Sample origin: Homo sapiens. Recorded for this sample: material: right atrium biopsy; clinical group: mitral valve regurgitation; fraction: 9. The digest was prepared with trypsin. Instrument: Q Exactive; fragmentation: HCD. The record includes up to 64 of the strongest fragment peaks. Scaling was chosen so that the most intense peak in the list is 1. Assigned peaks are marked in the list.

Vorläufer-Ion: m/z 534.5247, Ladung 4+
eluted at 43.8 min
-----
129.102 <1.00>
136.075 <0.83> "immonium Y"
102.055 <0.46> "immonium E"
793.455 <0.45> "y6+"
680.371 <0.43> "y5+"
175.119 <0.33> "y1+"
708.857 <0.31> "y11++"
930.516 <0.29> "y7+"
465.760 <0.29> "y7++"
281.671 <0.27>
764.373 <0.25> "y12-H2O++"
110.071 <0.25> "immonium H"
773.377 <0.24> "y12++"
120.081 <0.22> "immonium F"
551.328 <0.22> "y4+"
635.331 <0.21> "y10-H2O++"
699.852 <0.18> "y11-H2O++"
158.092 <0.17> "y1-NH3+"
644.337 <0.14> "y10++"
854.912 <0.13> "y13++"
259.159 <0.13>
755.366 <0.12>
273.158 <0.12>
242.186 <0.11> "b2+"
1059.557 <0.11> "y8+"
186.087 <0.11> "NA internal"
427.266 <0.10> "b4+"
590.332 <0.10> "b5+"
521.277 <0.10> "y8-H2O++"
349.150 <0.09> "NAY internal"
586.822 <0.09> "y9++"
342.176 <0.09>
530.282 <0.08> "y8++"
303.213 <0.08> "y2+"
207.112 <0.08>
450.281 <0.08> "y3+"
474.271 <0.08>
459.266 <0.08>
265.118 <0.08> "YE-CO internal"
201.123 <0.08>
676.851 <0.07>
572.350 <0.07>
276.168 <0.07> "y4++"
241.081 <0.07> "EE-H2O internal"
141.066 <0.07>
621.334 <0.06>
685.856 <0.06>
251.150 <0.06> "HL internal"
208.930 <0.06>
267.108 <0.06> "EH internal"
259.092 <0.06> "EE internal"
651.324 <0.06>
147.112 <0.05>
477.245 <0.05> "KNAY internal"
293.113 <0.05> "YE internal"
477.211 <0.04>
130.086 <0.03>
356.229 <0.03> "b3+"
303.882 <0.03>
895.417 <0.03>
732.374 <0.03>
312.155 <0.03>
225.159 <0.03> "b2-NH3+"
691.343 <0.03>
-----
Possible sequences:
* LKNAYEES[Formyl]LEHLETFKR | 90%
Molecular formula: C95H147N25O31 | Calculated mass: 2134.0695 Da | Neutral mass: 2134.070 Da | Stretches of unproven order: L1-K2